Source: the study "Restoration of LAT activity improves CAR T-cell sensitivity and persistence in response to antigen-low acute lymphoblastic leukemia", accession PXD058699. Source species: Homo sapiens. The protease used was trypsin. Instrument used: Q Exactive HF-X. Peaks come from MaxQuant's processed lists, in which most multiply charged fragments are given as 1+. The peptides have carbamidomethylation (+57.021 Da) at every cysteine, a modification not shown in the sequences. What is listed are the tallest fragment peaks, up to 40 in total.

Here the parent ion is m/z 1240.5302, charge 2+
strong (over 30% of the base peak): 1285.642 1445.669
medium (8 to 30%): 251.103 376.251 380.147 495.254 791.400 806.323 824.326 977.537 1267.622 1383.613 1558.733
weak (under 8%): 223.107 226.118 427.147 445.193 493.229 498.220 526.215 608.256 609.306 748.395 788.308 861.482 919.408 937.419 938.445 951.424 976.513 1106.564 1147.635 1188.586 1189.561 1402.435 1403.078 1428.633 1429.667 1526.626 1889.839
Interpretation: SYEIDSEICPPDDLAS(+79.97)LPSCK(+4.03) - very strong
Mods: phosphorylation on S16 and a SILAC label on K21 | Calculated mass: 2479.0474 Da | Cleavages seen: 8 of 20
Assigned peaks:
| m/z | ion |
|---|---|
| 495.254 | y4 |
| 1383.613 | y12 |
| 251.103 | b2 +SY |
| 380.147 | b3 +E |
| 493.229 | b4 +I |
| 608.256 | b5 +D |
| 824.326 | b7 +SE |
| 937.419 | b8 +I |
| 748.395 | y7-H3PO4 |
| 861.482 | y8-H3PO4 |
| 976.513 | y9-H3PO4 |
| 1188.586 | y11-H3PO4 |
| 1285.642 | y12-H3PO4 |
| 1445.669 | y13-H3PO4 |
| 1526.626 | y13-NH3 |
| 1889.839 | y17-H3PO4 |
| 806.323 | b7-H2O |
| 919.408 | b8-H2O |
| 223.107 | a2 |
| 445.193 | internal EIDS |